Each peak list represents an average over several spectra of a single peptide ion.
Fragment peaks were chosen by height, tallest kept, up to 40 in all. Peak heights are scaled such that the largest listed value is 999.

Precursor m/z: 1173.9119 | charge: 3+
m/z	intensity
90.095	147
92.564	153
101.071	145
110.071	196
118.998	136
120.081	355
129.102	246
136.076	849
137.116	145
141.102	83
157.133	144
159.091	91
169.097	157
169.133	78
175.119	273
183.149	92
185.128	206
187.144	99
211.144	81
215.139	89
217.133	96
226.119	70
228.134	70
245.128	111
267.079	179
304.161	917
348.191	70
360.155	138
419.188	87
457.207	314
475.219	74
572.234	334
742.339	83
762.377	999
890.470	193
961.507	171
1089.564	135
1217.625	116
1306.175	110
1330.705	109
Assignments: [(175.12, "y1 +R"), (304.16, "y2 +E"), (419.19, "y3 +D"), (762.38, "y6 +PFV"), (890.47, "y7 +K"), (961.51, "y8 +A"), (1089.56, "y9 +Q"), (1217.63, "y10 +Q"), (1330.71, "y11 +L"), (1306.18, "y23++"), (185.13, "b2 +AL"), (348.19, "b3 +Y"), (157.13, "a2"), (217.13, "int(PF-CO)"), (228.13, "int(LN)"), (245.13, "int(PF)"), (267.08, "int(YC)"), (360.16, "int(PFD)"), (457.21, "int(PPFD)"), (572.23, "int(PPFDN[Deamidated])"), (101.07, "Imm-Q"), (120.08, "Imm-F"), (136.08, "Imm-Y")]
Plausible peptides:
* ALYCTENNPPFDN[Deamidated]GLLNAQLLQQAKPFVDER	70%
* ALYCTENNPPFDNGLLN[Deamidated]AQLLQQAKPFVDER	15%
Same sequence; the site is what is uncertain.
Source protein: Glutamate synthase [NADPH] large chain (gltB, P09831); Position in protein: 1198-1228

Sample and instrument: The biological material was derived from Escherichia coli. Which fragmentation method? HCD.